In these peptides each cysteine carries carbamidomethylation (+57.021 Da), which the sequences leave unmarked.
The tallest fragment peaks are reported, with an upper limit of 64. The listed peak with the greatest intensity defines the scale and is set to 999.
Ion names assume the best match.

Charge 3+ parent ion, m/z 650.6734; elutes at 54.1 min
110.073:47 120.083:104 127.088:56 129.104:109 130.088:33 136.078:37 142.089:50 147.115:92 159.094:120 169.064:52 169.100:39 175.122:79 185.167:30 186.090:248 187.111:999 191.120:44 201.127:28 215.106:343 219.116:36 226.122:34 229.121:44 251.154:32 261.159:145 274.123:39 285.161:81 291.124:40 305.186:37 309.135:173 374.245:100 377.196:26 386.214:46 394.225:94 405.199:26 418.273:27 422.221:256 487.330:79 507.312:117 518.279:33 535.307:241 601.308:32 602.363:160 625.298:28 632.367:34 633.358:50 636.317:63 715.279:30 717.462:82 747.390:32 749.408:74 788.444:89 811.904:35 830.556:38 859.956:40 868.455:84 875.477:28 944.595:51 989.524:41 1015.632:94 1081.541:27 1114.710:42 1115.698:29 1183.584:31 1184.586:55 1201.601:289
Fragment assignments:
- 110.073: imm H
- 129.104: y1-H2O
- 130.088: y1-NH3
- 147.115: y1
- 159.094: imm W
- 187.111: a2
- 201.127: internal DI-CO
- 215.106: b2
- 229.121: internal DI
- 251.154: internal HI
- 261.159: y2
- 274.123: internal SW
- 309.135: internal GNH
- 374.245: y3
- 386.214: y6-NH3++
- 422.221: internal IGNH
- 487.330: y4
- 601.308: y10++
- 602.363: y5
- 636.317: b6
- 715.279: internal PDNSWD
- 749.408: b7
- 788.444: y6
- 811.904: y14++
- 868.455: y15++
- 875.477: y7
- 989.524: y8
- 1183.584: y10-H2O
- 1184.586: y10-NH3
- 1201.601: y10
Ranking: {"DVIGNHIPDNSWDILNK": "99%"}
PTMs: none; Chemical formula: C86H132N24O28; Calculated monoisotopic mass: 1948.9643 Da; Bond coverage: 12 of 16; Measured neutral mass: 1948.998 Da
Probably mixed in: GQVANLSVLIASK (2+), giving b2 186.090, b3 285.161, y3 305.186, y4 418.273, y7 717.462, y9 944.595, y10 1015.632

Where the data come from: Sample details: material: bacterial cells; medium: meat simulation medium; time: exponential growth phase. The proteins were cleaved with trypsin. The spectra come from Q Exactive HF-X, and fragmentation was by HCD.